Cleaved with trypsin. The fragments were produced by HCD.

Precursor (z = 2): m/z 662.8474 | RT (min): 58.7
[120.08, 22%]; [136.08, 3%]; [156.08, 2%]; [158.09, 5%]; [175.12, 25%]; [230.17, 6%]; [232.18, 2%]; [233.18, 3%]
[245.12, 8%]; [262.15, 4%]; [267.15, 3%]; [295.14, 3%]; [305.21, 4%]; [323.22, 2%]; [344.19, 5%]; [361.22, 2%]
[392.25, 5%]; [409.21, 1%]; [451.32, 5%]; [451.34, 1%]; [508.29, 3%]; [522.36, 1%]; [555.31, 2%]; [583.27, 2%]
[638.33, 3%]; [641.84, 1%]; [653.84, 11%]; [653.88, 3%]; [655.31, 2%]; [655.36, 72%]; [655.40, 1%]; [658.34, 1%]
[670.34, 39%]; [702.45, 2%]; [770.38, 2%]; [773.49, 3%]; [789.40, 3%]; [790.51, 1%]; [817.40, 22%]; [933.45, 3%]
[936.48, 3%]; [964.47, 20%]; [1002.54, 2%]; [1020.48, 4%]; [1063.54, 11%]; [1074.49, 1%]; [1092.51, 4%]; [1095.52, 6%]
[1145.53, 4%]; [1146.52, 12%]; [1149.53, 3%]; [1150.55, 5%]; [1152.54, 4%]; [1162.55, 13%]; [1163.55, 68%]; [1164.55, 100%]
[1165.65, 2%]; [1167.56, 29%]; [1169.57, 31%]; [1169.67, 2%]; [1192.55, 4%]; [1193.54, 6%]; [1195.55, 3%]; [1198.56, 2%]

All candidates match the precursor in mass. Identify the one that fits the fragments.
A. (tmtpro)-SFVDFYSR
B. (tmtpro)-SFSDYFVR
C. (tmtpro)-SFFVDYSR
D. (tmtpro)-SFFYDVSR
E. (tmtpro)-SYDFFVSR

(tmtpro)-SYDFFVSR, labeled E. b and y ions matched: 5 for A, 3 for B, 5 for C, 7 for D and 13 for E.

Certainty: 0.99
Marked peaks: 175.12 y1+ | 262.15 y2+ | 361.22 y3+ | 508.29 y4+ | 655.36 y5+ | 770.38 y6+ | 933.45 y7+ | 392.25 b1+ | 555.31 b2+ | 670.34 b3+ | 817.40 b4+ | 964.47 b5+ | 1063.54 b6+ | 158.09 y1-NH3+ | 245.12 y2-NH3+ | 344.19 y3-NH3+ | 638.33 y5-NH3+ | 789.40 a4+ | 936.48 a5+ | 653.84 precursor-H2O++ | 267.15 int FF-CO | 295.14 int FF | 120.08 imm F | 136.08 imm Y | 305.21 intact tag